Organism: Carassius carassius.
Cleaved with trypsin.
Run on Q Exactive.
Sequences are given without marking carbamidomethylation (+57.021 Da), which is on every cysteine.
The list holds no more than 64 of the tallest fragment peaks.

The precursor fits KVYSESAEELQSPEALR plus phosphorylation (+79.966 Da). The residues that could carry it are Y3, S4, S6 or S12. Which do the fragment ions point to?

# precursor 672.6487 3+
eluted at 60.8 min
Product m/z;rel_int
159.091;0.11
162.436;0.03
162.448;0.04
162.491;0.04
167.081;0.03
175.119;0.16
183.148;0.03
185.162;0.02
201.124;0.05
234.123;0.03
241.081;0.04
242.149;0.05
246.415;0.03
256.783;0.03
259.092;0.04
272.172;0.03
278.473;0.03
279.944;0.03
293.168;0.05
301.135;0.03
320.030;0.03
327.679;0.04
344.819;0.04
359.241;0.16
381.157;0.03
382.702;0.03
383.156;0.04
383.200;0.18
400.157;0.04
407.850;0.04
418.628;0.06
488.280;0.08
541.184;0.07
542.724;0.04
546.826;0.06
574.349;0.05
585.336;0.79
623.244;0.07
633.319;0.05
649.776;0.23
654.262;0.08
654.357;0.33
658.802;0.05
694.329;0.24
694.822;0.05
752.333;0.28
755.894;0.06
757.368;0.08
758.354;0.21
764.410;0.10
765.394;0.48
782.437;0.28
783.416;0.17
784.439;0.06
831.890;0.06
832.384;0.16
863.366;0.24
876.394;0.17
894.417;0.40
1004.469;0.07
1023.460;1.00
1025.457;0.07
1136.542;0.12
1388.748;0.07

Site: S12. Peptide: KVYSESAEELQS(+79.97)PEALR. Judged by y6 at 752.333, b8 at 894.417 and b9 at 1023.460, the fit is to S12 and not to S6. It is S12, and not S4, that fits y6 at 752.333, b8 at 894.417 and b9 at 1023.460. The assignment to S12 agrees with y6 at 752.333, b8 at 894.417 and b9 at 1023.460, while the assignment to Y3 does not.

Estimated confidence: near certain
Peak labels: 175.119 y1; 241.081 internal EE-H2O; 242.149 internal LQ; 259.092 internal EE; 293.168 y5 2+; 327.679 y6-H3PO4 2+; 359.241 y3; 383.200 b7 2+; 488.280 y4; 585.336 y5; 654.357 y6-H3PO4; 694.329 b6; 752.333 y6; 863.366 y7-NH3; 876.394 b8-H2O; 894.417 b8; 1023.460 b9; 1136.542 b10